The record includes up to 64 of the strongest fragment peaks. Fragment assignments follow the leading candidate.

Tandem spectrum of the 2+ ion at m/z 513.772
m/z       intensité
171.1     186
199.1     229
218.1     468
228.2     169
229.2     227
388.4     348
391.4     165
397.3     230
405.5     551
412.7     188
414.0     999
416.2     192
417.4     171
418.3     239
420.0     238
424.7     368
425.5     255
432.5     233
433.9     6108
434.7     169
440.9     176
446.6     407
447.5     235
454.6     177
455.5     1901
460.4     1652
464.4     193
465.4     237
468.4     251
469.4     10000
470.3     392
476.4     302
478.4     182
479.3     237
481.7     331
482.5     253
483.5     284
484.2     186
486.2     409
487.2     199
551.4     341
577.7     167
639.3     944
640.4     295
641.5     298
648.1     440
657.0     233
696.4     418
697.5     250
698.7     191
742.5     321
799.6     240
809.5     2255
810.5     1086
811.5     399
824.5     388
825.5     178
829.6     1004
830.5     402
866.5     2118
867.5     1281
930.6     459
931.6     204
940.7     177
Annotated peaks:
218.1 y3
388.4 y5
433.9 b8++
460.4 b9-H2O++
469.4 b9++
476.4 b4
551.4 y6
639.3 b5
640.4 b5 isotope
696.4 b6
697.5 b6 isotope
799.6 y8
809.5 b7
810.5 b7 isotope
866.5 b8
867.5 b8 isotope
Likeliest peptide: RATFYGIGAA
Estimated confidence: very strong
Calculated monoisotopic mass: 1025.5294 Da
Bonds covered: 7 of 9
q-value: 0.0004
Source protein: L-lactate dehydrogenase (ldh, P0C0J2)
Organism: Mesomycoplasma hyopneumoniae
Measured neutral mass: 1025.529 Da
Peptide ends: one end was not made by the enzyme
Order not shown by the fragments: R1-A2, T3-F4

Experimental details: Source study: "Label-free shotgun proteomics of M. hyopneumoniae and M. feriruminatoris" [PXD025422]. Organisms in this study: Mesomycoplasma hyopneumoniae 232 and Mycoplasma feriruminatoris. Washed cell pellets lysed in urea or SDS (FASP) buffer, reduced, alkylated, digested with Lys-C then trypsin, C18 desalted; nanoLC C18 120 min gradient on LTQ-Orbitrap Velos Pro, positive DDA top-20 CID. Sample details: strain: 232; material: cells; medium: Hayflick medium without glucose with 0.5% sodium pyruvate; time: 48 h growth. The proteins were cleaved with trypsin. The peptide ions were fragmented by CID; the mass spectrometer was LTQ Orbitrap Velos. Fragment m/z values are accurate only to about 0.5.